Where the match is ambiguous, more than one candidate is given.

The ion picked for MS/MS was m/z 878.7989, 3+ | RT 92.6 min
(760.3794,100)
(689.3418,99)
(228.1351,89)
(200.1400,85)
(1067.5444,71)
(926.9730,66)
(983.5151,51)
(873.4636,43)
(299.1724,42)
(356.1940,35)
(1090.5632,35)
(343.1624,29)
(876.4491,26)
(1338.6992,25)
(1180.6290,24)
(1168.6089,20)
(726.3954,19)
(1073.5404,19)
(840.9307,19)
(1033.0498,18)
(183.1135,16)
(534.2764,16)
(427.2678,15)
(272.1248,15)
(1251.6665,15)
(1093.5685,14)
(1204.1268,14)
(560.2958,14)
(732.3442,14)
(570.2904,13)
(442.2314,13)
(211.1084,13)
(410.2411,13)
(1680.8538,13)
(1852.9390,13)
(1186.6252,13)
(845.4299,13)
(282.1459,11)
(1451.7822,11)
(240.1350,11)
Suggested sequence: NLAGVDVITANDLSAIH[+57.0215]IAPGTMAGR - 90%
Mods: carbamidomethylation on H17 | Formula: C112H188N34O37S | Error: +5.8 ppm | Protein's organism: Methanococcus maripaludis
Assignments:
(760.3794,100) (y_8)
(689.3418,99) (y_7)
(228.1351,89) (b_2)
(200.1400,85) (a_2)
(1067.5444,71) (y_10)
(926.9730,66) (y_18^2)
(983.5151,51) (y_19^2)
(873.4636,43) (y_9)
(299.1724,42) (b_3)
(356.1940,35) (b_4)
(1090.5632,35) (y_21^2)
(343.1624,29) (internal-NDL)
(876.4491,26) (y_17^2)
(1338.6992,25) (y_13)
(1180.6290,24) (y_11)
(1168.6089,20) (y_23^2)
(726.3954,19) (y_14^2)
(1073.5404,19) (?)
(840.9307,19) (y_16^2)
(1033.0498,18) (y_20^2)
(183.1135,16) (?)
(534.2764,16) (y_10^2)
(427.2678,15) (?)
(272.1248,15) (internal-GVD)
(1251.6665,15) (y_12)
(1093.5685,14) (?)
(1204.1268,14) (y_24^2)
(560.2958,14) (?)
(732.3442,14) (?)
(570.2904,13) (b_6)
(442.2314,13) (?)
(211.1084,13) (b_2-17)
(410.2411,13) (?)
(1680.8538,13) (y_16)
(1852.9390,13) (y_18)
(1186.6252,13) (?)
(845.4299,13) (?)
(282.1459,11) (b_3-17)
(1451.7822,11) (y_14)
(240.1350,11) (?)

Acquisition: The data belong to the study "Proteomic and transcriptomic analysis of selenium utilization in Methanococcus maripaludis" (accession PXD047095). Species of origin: Methanococcus maripaludis. The digest was prepared with trypsin. Which instrument and fragmentation? Q Exactive and HCD.